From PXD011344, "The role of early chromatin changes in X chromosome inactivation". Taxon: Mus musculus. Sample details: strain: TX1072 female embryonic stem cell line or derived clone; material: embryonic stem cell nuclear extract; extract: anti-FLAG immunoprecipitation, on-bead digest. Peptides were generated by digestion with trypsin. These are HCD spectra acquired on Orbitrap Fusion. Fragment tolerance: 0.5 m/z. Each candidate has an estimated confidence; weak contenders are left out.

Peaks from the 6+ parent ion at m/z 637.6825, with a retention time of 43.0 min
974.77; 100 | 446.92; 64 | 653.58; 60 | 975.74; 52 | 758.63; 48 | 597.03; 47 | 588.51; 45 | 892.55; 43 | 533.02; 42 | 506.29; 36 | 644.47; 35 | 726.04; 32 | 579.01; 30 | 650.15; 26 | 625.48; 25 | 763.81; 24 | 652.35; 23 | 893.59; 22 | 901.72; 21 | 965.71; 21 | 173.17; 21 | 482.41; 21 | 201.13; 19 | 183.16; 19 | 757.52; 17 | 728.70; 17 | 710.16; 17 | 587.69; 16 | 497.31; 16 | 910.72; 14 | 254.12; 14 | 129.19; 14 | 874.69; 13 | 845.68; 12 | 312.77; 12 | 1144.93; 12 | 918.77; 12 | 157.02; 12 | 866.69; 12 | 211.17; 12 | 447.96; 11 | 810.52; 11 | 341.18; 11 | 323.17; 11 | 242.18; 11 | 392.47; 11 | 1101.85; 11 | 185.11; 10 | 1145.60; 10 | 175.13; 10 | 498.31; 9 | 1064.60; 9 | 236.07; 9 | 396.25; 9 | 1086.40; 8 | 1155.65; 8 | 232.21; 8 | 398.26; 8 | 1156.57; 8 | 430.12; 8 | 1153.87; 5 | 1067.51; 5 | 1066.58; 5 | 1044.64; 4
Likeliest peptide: LSAEAAHLPHLRPLPESQPSSSPLLQTAPGIKGHQR (good, 90%)
PTMs: none
Chemical formula: C168H274N52O50
Monoisotopic mass: 3820.0496 Da
Precursor error: +0.4 ppm
Cleavages seen: 16 of 35
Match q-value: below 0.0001
Organism: Mus musculus
Precursor neutral mass: 3820.051 Da
Interpreted peaks:
974.77; 100 b18^2 | 446.92; 64 y8^2 | 653.58; 60 y12^2 | 975.74; 52 ? | 758.63; 48 y14^2 | 597.03; 47 y11^2 | 588.51; 45 ? | 892.55; 43 y8 | 533.02; 42 y10^2 | 506.29; 36 ? | 644.47; 35 ? | 726.04; 32 ? | 579.01; 30 ? | 650.15; 26 ? | 625.48; 25 y5 | 763.81; 24 ? | 652.35; 23 a7 | 893.59; 22 y8 13C | 901.72; 21 ? | 965.71; 21 b18-H2O^2 | 173.17; 21 a2 | 482.41; 21 y9^2 | 201.13; 19 b2 | 183.16; 19 b2-H2O | 757.52; 17 ? | 728.70; 17 ? | 710.16; 17 y13^2 | 587.69; 16 ? | 497.31; 16 y4 | 910.72; 14 b17^2 | 254.12; 14 b3-H2O | 129.19; 14 ? | 874.69; 13 ? | 845.68; 12 y16^2 | 312.77; 12 ? | 1144.93; 12 ? | 918.77; 12 ? | 157.02; 12 ? | 866.69; 12 ? | 211.17; 12 ? | 447.96; 11 ? | 810.52; 11 y23^3 | 341.18; 11 ? | 323.17; 11 ? | 242.18; 11 ? | 392.47; 11 ? | 1101.85; 11 ? | 185.11; 10 ? | 1145.60; 10 ? | 175.13; 10 y1 | 498.31; 9 ? | 1064.60; 9 y10 | 236.07; 9 ? | 396.25; 9 ? | 1086.40; 8 ? | 1155.65; 8 ? | 232.21; 8 ? | 398.26; 8 y7^2 | 1156.57; 8 ? | 430.12; 8 ? | 1153.87; 5 b22^2 | 1067.51; 5 ? | 1066.58; 5 ? | 1044.64; 4 ?